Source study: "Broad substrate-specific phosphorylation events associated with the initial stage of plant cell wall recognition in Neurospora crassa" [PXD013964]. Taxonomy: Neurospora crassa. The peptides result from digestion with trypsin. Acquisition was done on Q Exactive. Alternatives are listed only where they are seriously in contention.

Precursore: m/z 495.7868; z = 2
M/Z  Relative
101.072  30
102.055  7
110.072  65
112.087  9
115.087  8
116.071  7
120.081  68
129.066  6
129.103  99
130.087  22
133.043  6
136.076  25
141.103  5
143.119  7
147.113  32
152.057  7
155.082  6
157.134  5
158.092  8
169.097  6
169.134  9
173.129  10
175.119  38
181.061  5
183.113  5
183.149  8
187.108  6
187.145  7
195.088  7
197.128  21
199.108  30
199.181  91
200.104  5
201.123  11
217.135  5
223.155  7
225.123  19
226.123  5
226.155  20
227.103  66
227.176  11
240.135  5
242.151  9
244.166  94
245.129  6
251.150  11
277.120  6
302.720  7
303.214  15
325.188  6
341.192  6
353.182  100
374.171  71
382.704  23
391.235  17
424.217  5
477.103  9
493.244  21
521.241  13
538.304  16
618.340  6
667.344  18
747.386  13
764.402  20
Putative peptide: LLPEFFPK (almost certain)
PTMs: none
Formula: C51H75N9O11
Calculated mass: 989.5586 Da
Source protein: 5-oxoprolinase (NCU04569, V5INS7)
Position in protein: 432-439
Taxon: Neurospora crassa
Precursor neutral mass: 989.559 Da
Annotation: 102.055 -> imm(E), 120.081 -> imm(F), 129.103 -> y1-H2O, 130.087 -> y1-NH3, 147.113 -> y1, 199.181 -> a2, 226.155 -> y2-H2O, 227.176 -> b2, 244.166 -> y2, 374.171 -> int PEF, 382.704 -> y6(2+), 391.235 -> y3, 521.241 -> int PEFF, 538.304 -> y4, 667.344 -> y5, 764.402 -> y6